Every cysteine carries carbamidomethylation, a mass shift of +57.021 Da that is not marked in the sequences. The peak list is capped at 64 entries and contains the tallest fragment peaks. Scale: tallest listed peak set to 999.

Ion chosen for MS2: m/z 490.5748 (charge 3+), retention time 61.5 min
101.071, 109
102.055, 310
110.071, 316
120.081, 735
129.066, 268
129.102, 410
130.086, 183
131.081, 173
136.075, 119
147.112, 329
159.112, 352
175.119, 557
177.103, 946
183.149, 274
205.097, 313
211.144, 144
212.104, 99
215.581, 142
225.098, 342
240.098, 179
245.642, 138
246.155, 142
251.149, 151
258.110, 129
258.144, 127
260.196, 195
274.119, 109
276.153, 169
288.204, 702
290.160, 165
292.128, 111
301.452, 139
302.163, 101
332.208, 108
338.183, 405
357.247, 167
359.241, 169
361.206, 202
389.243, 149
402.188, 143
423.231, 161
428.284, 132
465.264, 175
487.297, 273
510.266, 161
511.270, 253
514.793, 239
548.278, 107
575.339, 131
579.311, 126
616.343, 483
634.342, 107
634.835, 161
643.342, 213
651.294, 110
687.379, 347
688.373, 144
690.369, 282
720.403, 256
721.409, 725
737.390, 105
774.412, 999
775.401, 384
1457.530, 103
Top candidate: HSLPTDEDSVLEK (confident)
Mods: none
Theoretical neutral mass: 1468.7046 Da
Mass error: -1.3 ppm
Matched intensity: 19%
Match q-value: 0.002
Neutral mass: 1468.703 Da
Order not shown by the fragments: H1-S2, P4-E7, S9-V10
Labelled peaks:
101.071, 109 <none>
102.055, 310 <Imm-E>
110.071, 316 <Imm-H>
120.081, 735 <none>
129.066, 268 <none>
129.102, 410 <y1-H2O>
130.086, 183 <y1-NH3>
131.081, 173 <none>
136.075, 119 <none>
147.112, 329 <y1>
159.112, 352 <none>
175.119, 557 <none>
177.103, 946 <none>
183.149, 274 <none>
205.097, 313 <none>
211.144, 144 <none>
212.104, 99 <none>
215.581, 142 <none>
225.098, 342 <b2>
240.098, 179 <none>
245.642, 138 <none>
246.155, 142 <none>
251.149, 151 <none>
258.110, 129 <none>
258.144, 127 <y2-H2O>
260.196, 195 <none>
274.119, 109 <none>
276.153, 169 <y2>
288.204, 702 <none>
290.160, 165 <none>
292.128, 111 <none>
301.452, 139 <none>
302.163, 101 <none>
332.208, 108 <none>
338.183, 405 <b3>
357.247, 167 <none>
359.241, 169 <none>
361.206, 202 <none>
389.243, 149 <y3>
402.188, 143 <none>
423.231, 161 <none>
428.284, 132 <none>
465.264, 175 <none>
487.297, 273 <none>
510.266, 161 <none>
511.270, 253 <none>
514.793, 239 <none>
548.278, 107 <none>
575.339, 131 <y5>
579.311, 126 <none>
616.343, 483 <none>
634.342, 107 <none>
634.835, 161 <none>
643.342, 213 <none>
651.294, 110 <none>
687.379, 347 <none>
688.373, 144 <none>
690.369, 282 <y6>
720.403, 256 <none>
721.409, 725 <none>
737.390, 105 <none>
774.412, 999 <none>
775.401, 384 <none>
1457.530, 103 <none>

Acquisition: The sample analysed here came from Sus scrofa domesticus. The sample was digested using trypsin. Mass spectrometer Q Exactive HF, fragmentation HCD.